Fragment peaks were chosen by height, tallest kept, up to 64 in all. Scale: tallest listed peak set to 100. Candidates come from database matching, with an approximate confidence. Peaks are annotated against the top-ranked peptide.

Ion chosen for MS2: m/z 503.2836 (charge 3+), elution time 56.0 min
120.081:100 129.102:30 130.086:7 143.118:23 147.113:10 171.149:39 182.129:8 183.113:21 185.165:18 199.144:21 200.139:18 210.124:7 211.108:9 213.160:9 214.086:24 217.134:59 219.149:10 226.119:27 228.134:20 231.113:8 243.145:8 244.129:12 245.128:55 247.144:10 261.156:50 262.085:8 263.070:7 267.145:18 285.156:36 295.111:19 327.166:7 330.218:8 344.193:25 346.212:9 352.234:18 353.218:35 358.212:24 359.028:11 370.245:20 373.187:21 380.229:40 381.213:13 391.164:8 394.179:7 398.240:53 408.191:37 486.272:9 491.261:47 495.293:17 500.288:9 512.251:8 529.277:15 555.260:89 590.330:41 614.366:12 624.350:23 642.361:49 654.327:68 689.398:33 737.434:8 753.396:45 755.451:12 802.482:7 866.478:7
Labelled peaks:
ion	m/z
y1+ +K	147.113
y2+ +N	261.156
y3+ +M[+15.9949]	408.191
y4+ +F	555.260
y5+ +V	654.327
y6+ +V	753.396
y7+ +I	866.478
b2+ +QV	228.134
b3+ +G	285.156
b4+ +I	398.240
b5+ +P	495.293
b6+ +F	642.361
b7+ +I	755.451
y1-H2O+	129.102
y1-NH3+	130.086
y2-H2O+	243.145
y2-NH3+	244.129
y3-CH4SO+	344.193
y3-NH3+	391.164
y4-CH4SO+	491.261
y5-CH4SO+	590.330
y6-CH4SO+	689.398
y7-CH4SO+	802.482
b2-H2O+	210.124
b2-NH3+	211.108
b3-H2O+	267.145
b4-H2O+	380.229
b4-NH3+	381.213
b6-H2O+	624.350
b7-H2O+	737.434
a2+	200.139
a4+	370.245
a6+	614.366
int(VV-CO)	171.149
int(IV-CO)	185.165
int(VV)	199.144
int(IV)	213.160
int(PF-CO)	217.134
int(VF-CO)	219.149
int(PF)	245.128
int(VF)	247.144
int(M[+15.9949]N)	262.085
int(FM[+15.9949])	295.111
int(VVF)	346.212
int(IPF)	358.212
int(VFM[+15.9949])	394.179
imm F	120.081
Candidate sequences:
- QVGIPFIVVFM[+15.9949]NK	secure
Mods: oxidation on M11 | Monoisotopic mass: 1506.8269 Da | Bonds covered: 11 of 12 | Taxon: Aliivibrio salmonicida

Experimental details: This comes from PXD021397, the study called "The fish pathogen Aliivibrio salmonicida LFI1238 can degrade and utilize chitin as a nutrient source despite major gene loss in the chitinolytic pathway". The material is from Aliivibrio salmonicida LFI1238. Digestion: trypsin. The fragmentation method was HCD, and the measurements were made on Q Exactive.